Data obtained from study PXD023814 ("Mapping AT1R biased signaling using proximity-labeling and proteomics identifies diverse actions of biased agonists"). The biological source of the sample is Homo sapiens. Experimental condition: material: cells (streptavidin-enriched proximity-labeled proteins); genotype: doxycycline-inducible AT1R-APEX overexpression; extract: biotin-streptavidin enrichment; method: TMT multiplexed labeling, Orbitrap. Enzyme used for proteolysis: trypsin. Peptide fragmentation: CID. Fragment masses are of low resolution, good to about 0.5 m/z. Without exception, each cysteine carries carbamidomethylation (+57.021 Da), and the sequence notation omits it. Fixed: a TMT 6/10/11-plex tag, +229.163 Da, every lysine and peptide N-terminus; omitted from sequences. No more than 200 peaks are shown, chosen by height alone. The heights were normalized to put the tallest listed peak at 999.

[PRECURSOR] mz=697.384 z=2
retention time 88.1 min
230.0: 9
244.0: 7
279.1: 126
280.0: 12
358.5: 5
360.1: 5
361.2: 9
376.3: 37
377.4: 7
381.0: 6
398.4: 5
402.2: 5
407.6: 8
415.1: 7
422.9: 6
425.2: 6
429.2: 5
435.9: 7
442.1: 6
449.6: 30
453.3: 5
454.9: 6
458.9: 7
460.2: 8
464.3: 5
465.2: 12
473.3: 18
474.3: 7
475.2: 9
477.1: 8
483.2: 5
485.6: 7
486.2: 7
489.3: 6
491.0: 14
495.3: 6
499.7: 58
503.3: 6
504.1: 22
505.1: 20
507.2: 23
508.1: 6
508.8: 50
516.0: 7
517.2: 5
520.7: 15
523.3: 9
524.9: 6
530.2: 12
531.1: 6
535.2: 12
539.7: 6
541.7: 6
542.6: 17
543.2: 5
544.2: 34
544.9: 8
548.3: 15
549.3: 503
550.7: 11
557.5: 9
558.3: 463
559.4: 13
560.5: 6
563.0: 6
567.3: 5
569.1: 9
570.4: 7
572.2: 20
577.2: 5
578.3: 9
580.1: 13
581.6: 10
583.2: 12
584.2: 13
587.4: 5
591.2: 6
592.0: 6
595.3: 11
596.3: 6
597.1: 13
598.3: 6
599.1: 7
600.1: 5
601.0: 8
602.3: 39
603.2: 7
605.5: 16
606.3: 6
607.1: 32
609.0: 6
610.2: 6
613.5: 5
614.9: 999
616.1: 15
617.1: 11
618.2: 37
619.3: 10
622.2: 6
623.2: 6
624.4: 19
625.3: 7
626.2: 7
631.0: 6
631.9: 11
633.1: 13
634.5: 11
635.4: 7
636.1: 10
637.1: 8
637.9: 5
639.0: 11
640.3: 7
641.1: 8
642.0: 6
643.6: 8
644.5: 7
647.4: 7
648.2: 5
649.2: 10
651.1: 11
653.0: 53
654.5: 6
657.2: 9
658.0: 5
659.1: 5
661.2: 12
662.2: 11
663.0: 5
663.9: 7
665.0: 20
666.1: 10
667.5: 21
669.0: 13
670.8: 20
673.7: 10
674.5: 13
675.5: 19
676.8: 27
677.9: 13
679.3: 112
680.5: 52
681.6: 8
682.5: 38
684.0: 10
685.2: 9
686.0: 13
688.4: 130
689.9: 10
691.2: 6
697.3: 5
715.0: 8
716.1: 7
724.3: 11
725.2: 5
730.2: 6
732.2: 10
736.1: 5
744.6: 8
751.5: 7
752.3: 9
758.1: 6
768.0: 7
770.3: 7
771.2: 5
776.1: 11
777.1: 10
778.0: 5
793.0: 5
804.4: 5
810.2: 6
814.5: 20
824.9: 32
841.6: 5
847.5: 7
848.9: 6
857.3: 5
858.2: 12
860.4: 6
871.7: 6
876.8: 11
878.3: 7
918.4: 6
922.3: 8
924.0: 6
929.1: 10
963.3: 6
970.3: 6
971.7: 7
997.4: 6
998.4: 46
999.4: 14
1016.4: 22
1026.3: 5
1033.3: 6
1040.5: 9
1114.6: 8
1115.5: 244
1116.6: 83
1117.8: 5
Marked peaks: 279.1 is y_2 +LF; 679.3 is y_6; 618.2 is b_4; 814.5 is b_6 +PV; 1016.4 is b_8 +DS; 1115.5 is b_9 +V; 998.4 is b_8-H2O; 688.4 is precursor-H2O++; 619.3 is b_4 13C; 999.4 is b_8-H2O 13C; 1116.6 is b_9 13C
Proposed peptide: MLGSPVDSVLF (80%); or something else (20%)